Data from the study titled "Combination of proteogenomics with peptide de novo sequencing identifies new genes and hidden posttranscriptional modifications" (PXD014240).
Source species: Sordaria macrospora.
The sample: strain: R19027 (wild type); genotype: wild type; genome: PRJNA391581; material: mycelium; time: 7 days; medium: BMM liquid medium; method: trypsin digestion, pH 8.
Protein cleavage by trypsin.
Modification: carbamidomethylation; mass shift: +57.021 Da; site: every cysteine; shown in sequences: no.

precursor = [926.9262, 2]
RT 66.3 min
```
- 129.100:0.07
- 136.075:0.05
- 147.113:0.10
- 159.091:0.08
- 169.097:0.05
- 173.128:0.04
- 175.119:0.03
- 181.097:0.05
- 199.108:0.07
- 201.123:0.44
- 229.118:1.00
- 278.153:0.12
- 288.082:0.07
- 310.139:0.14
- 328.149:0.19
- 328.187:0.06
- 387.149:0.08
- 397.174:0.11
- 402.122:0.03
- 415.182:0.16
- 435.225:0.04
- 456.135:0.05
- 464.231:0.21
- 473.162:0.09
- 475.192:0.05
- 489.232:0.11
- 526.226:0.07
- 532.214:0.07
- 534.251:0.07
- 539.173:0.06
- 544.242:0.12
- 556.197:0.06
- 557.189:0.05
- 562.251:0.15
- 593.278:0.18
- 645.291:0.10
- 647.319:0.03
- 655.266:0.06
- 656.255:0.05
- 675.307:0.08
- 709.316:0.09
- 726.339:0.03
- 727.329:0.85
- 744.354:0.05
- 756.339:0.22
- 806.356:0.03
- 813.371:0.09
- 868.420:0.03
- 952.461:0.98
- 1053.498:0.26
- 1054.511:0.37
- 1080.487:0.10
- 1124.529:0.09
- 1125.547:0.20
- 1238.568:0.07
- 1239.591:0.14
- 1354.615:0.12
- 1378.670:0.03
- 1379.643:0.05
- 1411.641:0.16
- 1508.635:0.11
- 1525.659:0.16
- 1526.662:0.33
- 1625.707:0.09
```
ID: VEVNGDN(+0.98)ATPVYEWMK
Estimated probability: 0.95
Modified residues: deamidation on N7; Molecular formula: C82H121N19O28S; Precursor mass error: +1.6 ppm; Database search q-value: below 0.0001; Source protein: Glutathione peroxidase (SMACR_06594, A0A8S8ZXK0); Neutral mass: 1851.838 Da; Order taken from the database: V1-E2, N4-G5, D6-N7, P10-V11
Matched peaks:
ion	m/z
b2	229.12
y7	952.46
a2	201.12
y8	1053.50
y5	756.34
y3	464.23
y4	593.28
y13	1525.66
y2	278.15
y11	1354.62
int. PVYE	489.23
y13-NH3	1508.64
y1	147.11
b11-NH3	1080.49
y9	1124.53
imm W	159.09
int. TP	199.11
int. GDN(+0.98)	288.08
b3	328.19
imm Y	136.08
int. TP-H2O	181.10
int. PVYEWM	806.36
int. NGDN(+0.98)	402.12